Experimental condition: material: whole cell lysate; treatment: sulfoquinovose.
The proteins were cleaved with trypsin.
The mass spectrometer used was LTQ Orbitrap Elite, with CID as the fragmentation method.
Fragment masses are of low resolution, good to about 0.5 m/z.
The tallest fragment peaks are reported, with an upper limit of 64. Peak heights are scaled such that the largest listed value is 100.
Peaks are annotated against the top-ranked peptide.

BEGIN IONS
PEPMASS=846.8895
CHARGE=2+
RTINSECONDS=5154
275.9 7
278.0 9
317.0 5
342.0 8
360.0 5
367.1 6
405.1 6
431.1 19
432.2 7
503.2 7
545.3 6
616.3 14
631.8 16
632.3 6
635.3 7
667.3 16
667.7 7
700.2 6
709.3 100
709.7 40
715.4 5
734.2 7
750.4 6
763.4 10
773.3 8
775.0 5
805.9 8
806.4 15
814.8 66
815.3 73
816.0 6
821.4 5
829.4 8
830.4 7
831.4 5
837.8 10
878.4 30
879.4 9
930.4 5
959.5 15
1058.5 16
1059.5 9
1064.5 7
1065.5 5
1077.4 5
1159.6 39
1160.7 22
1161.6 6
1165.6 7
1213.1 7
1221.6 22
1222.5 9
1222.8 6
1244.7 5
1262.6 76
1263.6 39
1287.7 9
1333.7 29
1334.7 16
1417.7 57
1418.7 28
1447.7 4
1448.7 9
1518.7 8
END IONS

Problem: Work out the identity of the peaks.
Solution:
m/z 317.0: y3
m/z 342.0: b3-18
m/z 360.0: b3
m/z 431.1: b4
m/z 432.2: y4
m/z 503.2: y5
m/z 616.3: y6
m/z 631.8: y11(2+)
m/z 667.3: y12(2+)
m/z 763.4: y7
m/z 773.3: y14(2+)
m/z 815.3: b7
m/z 837.8: parent-18(2+)
m/z 878.4: y8
m/z 879.4: y8+i
m/z 930.4: b8
m/z 1064.5: y9
m/z 1065.5: y9+i
m/z 1077.4: b9
m/z 1165.6: y10
m/z 1244.7: y11-18
m/z 1262.6: y11
m/z 1263.6: y11+i
m/z 1333.7: y12
m/z 1334.7: y12+i
m/z 1447.7: b13
m/z 1448.7: y13
m/z 1518.7: b14

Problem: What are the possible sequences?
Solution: M[+15.9949]PDAPTWDFIADAAR
Conf.: confident
Also possible: none close

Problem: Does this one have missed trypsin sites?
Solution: Missed cleavages: none.